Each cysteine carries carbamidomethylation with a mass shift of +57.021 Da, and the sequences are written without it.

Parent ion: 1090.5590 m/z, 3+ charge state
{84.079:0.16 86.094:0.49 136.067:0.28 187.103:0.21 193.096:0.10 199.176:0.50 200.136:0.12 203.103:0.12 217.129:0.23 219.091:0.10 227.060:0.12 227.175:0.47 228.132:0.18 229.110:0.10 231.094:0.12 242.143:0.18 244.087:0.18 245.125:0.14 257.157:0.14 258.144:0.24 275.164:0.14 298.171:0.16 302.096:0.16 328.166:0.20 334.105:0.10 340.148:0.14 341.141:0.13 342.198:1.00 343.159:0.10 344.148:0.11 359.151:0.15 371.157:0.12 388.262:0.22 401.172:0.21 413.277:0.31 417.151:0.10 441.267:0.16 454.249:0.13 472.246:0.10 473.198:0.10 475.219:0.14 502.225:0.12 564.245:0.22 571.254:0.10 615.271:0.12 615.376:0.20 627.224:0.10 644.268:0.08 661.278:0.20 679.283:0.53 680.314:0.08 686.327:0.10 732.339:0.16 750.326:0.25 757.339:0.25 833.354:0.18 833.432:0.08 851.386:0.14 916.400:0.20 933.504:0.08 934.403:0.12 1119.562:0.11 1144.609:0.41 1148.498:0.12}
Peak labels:
m/z 275.164: y2+ +QK
m/z 388.262: y3+ +I
m/z 615.376: y5+ +NI
m/z 1144.609: y10+
m/z 227.175: b2+ +LL
m/z 342.198: b3+ +D
m/z 441.267: b4+ +V
m/z 933.504: b8+
m/z 1119.562: b10+ +AD
m/z 257.157: y2-H2O+
m/z 258.144: y2-NH3+
m/z 199.176: a2+
m/z 413.277: a4+
m/z 302.096: internal-GED
m/z 334.105: internal-M(ox)AD
m/z 343.159: internal-VEN
m/z 344.148: internal-EDV
m/z 359.151: internal-ADAT
m/z 564.245: internal-PFTM(ox)A
m/z 679.283: internal-PFTM(ox)AD
m/z 84.079: imm(K-NH3)
m/z 86.094: imm(L/I)
Candidate: LLDVPFTM(ox)ADATTLTEAGYVGEDVENIIQK (good)
PTMs: oxidation on M8; Monoisotopic mass: 3268.6061 Da; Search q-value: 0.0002

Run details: Peptides were produced with trypsin as the protease.